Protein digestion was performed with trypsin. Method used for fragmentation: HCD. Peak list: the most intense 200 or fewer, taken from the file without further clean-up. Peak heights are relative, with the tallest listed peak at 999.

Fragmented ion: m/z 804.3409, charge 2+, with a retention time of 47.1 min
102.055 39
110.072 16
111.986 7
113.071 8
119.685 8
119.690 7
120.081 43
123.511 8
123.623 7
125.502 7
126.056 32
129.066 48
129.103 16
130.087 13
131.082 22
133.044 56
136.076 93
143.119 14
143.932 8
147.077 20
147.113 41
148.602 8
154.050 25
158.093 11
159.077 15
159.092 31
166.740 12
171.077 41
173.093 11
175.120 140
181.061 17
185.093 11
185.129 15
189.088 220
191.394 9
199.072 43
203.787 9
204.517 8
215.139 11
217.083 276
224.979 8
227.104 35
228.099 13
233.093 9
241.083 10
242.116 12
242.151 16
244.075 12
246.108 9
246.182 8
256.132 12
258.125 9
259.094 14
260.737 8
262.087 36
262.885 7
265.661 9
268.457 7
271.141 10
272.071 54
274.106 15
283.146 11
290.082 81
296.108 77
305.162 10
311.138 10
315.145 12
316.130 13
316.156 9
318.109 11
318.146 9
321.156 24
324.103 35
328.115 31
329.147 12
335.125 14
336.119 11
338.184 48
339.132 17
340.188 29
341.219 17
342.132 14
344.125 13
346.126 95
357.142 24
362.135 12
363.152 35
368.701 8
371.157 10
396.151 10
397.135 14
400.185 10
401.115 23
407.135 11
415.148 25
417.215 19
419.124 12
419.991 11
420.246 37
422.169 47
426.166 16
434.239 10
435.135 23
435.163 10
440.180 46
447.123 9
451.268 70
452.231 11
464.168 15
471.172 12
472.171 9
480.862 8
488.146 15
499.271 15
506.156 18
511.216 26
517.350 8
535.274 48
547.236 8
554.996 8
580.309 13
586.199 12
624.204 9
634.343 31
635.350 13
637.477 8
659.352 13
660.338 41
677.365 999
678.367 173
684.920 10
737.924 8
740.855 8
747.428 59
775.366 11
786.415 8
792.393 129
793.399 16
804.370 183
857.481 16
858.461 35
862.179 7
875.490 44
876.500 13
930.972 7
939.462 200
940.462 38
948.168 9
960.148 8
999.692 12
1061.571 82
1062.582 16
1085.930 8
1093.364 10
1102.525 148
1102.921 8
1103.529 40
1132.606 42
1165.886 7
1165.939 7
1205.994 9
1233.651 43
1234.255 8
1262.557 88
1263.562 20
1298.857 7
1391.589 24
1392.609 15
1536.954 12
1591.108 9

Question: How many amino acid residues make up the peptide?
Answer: It contains 12 residues.

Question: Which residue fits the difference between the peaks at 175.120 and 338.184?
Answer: Subtraction gives 163.064, which matches the residue mass of tyrosine (Y) (163.063).

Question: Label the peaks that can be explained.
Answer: 175.120 [y(1)]; 338.184 [y(2)]; 451.268 [y(3)]; 580.309 [y(4)]; 677.365 [y(5)]; 792.393 [y(6)]; 939.462 [y(7)]; 1102.525 [y(8)]; 1262.557 [y(9)]; 1391.589 [y(10)]; 217.083 [b(2)]; 346.126 [b(3)]; 506.156 [b(4)]; 158.093 [y(1)-NH3]; 321.156 [y(2)-NH3]; 434.239 [y(3)-NH3]; 659.352 [y(5)-H2O]; 660.338 [y(5)-NH3]; 775.366 [y(6)-NH3]; 199.072 [b(2)-H2O]; 328.115 [b(3)-H2O]; 488.146 [b(4)-H2O]; 189.088 [a(2)]; 227.104 [int(PE)]; 241.083 [int(Q(+0.98)E-H2O)]; 259.094 [int(Q(+0.98)E)]; 262.087 [int(EC(+57.02)-CO)]; 272.071 [int(EC(+57.02)-H2O)]; 283.146 [int(YF-CO)]; 290.082 [int(EC(+57.02))]; 296.108 [int(C(+57.02)Y-CO)]; 311.138 [int(YF)]; 324.103 [int(C(+57.02)Y)]; 340.188 [int(PEL)]; 342.132 [int(DPE)]; 401.115 [int(Q(+0.98)EC(+57.02)-H2O)]; 419.124 [int(Q(+0.98)EC(+57.02))]; 426.166 [int(YFD)]; 471.172 [int(C(+57.02)YF)]; 586.199 [int(C(+57.02)YFD)]; 102.055 [imm(E)]; 120.081 [imm(F)]; 133.044 [imm(C(cam))]; 136.076 [imm(Y)]; 678.367 [y(5) isotope]; 793.399 [y(6) isotope]; 940.462 [y(7) isotope]; 1103.529 [y(8) isotope]; 1263.562 [y(9) isotope]

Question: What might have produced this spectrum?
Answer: SQ(+0.98)EC(+57.02)YFDPELYR
Certainty: firm
Not ruled out: none

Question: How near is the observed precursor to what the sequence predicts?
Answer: Error in ppm: +3.9 (calculated m/z 804.3378).